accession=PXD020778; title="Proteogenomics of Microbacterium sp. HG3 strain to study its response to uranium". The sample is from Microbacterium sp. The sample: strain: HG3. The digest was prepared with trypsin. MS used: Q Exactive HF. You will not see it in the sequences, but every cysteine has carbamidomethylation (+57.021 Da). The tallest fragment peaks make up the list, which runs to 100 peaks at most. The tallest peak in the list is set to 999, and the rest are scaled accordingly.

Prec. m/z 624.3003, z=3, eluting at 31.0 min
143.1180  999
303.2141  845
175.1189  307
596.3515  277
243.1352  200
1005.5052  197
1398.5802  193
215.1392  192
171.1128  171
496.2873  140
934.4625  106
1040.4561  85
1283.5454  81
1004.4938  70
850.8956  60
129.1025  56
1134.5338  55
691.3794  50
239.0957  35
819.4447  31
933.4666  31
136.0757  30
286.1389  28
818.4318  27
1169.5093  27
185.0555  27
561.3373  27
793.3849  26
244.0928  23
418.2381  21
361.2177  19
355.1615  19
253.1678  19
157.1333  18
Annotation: y1 +R 175.1189, y2 +K 303.2141, y3 +D 418.2381, y12^2+ 793.3849, y13^2+ +D 850.8956, b2 +GI 171.1128, b3 +D 286.1389, a2 143.1180, internal LE-CO 215.1392, internal LE 243.1352, internal NE 244.0928, Y immonium 136.0757
Call: GIDNEAYYRLEEDKR, highly likely, 90%
PTMs: none
Elemental formula: C80H123N23O29
Calculated monoisotopic mass: 1869.8857 Da
Precursor mass error: -3.5 ppm
Bonds covered: 5 of 14
Measured neutral mass: 1869.879 Da